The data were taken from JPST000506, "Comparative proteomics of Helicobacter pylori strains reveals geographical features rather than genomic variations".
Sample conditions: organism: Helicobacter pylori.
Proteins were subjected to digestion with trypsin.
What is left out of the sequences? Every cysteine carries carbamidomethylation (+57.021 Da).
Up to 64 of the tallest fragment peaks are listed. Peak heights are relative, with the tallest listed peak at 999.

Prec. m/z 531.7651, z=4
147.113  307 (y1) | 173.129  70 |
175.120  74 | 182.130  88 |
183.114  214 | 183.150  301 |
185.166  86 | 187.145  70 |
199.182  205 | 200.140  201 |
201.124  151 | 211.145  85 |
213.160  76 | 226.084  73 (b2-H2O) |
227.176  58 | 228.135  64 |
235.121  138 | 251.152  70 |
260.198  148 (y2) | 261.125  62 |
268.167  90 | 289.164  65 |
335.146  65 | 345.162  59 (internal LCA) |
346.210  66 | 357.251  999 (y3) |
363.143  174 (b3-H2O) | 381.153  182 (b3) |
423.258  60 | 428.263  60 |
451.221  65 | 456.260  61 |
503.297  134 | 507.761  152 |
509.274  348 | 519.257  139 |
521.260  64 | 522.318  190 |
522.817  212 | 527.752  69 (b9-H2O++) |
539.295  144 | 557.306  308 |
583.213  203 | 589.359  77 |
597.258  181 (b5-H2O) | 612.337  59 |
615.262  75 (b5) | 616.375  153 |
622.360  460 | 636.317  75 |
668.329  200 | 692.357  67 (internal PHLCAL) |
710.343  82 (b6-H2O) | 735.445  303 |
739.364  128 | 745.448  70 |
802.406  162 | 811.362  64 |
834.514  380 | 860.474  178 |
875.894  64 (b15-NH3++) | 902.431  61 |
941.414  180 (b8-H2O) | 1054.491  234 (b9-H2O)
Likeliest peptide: ENHPHLCALIHNESDPLK
Certainty: 90%
Calculated mass: 2123.0218 Da; Error: +4.5 ppm; Explained intensity: 30%; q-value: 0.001; Organism: Helicobacter pylori
Probably mixed in: ERGITIATSHIEYETENR [z=4] - y1 175.120, y2 289.164, b4 456.260, y4 519.257, b5 557.306, y6 811.362